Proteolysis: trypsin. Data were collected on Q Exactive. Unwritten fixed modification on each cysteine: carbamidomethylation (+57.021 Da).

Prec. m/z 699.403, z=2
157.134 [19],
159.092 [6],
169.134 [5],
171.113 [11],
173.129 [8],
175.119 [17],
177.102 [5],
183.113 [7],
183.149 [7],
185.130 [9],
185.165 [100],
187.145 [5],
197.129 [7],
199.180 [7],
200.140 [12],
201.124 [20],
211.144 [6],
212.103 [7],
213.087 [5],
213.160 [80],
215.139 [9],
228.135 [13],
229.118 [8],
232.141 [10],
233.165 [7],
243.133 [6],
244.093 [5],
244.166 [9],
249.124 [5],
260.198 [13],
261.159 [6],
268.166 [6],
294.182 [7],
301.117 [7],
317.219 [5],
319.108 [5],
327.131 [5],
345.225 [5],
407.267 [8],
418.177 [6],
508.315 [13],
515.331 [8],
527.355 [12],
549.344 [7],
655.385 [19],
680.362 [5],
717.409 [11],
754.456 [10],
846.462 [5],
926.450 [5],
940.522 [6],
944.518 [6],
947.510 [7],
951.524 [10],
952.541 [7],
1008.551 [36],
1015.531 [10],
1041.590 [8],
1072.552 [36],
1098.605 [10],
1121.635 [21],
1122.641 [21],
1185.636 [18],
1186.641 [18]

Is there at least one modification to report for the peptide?
Yes, namely oxidation on M7.

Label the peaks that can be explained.
185.165 [a2], 213.160 [b2], 228.135 [internal IGG], 260.198 [y2], 319.108 [internal GGGM(ox)], 407.267 [y3], 508.315 [y4], 655.385 [y5], 754.456 [y6], 1008.551 [y10-CH4SO], 1015.531 [y9], 1072.552 [y10], 1121.635 [y11-CH4SO], 1122.641 [y11-CH4SO isotope], 1185.636 [y11], 1186.641 [y11 isotope]

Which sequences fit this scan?
LVIGGGM(ox)VFTFLK
Confidence in the match: 0.99

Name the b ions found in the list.
b2.